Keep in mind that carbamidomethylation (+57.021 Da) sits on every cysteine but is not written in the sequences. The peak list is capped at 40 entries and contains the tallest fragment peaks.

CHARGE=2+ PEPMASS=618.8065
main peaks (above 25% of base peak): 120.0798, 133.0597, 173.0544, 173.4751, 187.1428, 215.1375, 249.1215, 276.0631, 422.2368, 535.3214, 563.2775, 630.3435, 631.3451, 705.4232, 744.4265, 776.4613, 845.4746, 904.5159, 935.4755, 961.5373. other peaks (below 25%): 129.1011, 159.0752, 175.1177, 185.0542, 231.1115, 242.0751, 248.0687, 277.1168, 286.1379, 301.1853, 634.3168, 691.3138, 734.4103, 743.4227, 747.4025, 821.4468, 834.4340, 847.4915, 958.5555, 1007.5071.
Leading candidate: DCGGAAAVLGAFK
Reliability: near certain
Precursor error: +1.3 ppm
Bonds covered: 7 of 12
Labelled peaks:
mz,ion
120.08,imm. F
129.10,y1-H2O
248.07,a2
276.06,b2
422.24,y4
535.32,y5
705.42,y7
776.46,y8
847.49,y9
904.52,y10
961.54,y11

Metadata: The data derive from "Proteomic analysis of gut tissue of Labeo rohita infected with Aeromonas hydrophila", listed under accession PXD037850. Origin (species): Labeo rohita. Sample details: material: intestine tissue; treatment: vehicle (PBS injection); time: 48 hours post infection. enzyme=trypsin. Fragmentation by HCD; spectra measured on Orbitrap Fusion.